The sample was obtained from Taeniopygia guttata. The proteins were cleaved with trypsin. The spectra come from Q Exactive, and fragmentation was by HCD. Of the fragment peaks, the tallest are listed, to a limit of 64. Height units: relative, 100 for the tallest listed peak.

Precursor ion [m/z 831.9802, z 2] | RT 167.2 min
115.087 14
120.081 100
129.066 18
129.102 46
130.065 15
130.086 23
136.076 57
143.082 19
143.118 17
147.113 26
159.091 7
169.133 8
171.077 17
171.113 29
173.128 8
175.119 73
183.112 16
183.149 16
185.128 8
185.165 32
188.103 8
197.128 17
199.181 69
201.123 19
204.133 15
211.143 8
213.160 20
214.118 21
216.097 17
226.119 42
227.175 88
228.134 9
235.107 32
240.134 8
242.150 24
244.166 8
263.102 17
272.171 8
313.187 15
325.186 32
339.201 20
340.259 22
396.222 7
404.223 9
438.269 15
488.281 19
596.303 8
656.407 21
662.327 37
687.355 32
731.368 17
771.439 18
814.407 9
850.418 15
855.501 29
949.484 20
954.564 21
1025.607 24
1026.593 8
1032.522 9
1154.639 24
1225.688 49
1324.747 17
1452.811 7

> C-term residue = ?
R = arginine.

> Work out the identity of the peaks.
y1 (175.12) | y6 (656.41) | y8 (855.50) | y9 (954.56) | y10 (1025.61) | y11 (1154.64) | y12 (1225.69) | y13 (1324.75) | y14 (1452.81) | b2 (211.14) | b3 (339.20) | b4 (438.27) | a2 (183.15) | internal-AVA (242.15) | internal-PQV (325.19) | internal-PQVA (396.22) | internal-PQVAEA (596.30)

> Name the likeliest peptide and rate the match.
LPQVAEAVAQPLLGTR
Certainty: 0.99

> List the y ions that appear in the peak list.
y1, y6, y8, y9, y10, y11, y12, y13 and y14.